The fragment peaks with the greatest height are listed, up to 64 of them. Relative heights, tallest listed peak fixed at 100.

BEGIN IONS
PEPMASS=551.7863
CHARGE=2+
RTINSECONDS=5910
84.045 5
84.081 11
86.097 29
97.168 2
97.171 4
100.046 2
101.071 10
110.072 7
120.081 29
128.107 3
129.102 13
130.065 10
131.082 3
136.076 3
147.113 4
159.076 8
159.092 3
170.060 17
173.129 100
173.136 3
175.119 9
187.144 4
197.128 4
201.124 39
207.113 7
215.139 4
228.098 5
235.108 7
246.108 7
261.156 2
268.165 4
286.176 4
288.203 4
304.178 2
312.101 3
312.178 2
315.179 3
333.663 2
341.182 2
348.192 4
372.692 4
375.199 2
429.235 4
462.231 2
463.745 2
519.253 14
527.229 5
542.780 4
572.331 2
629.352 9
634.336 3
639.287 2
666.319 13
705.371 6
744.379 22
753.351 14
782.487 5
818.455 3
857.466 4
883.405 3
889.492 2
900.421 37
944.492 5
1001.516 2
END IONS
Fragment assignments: y1 175.119, y2 288.203, y4 572.331, y5 629.352, y5++ 315.179, y6 744.379, y6++ 372.692, y7 857.466, y7++ 429.235, y8 944.492, y9 1001.516, b2 159.076, b3 246.108, y8-H2O++ 463.745, b3-H2O 228.098, b4-H2O 341.182, a2 131.082, prec-H2O++ 542.780, L/I immonium 86.097, H immonium 110.072, F immonium 120.081
Plausible peptides: {"TGSIDGFHLR": "99%"}
Mods: none | Calculated mass: 1101.5567 Da | Precursor mass error: +1.2 ppm | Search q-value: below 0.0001 | Protein match: Calpain-B (CalpB, Q9VT65) | Position in protein: 843-852 | Observed mass: 1101.558 Da
Another precursor seems to contribute: TVFSFGSNNK, charge 2, m/z 550.77; its peaks: y1 147.113, b2 201.124, y2 261.156, b3 348.192, y3 375.199, y4 462.231, y5 519.253, y6 666.319, y7 753.351, y8 900.421

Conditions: The biological source of the sample is Drosophila melanogaster. Recorded for this sample: strain: S2R+; material: cells; genotype: control knockdown (lacZ dsRNA). Cleaved with trypsin. Fragment spectra were generated by HCD and measured on Q Exactive Plus.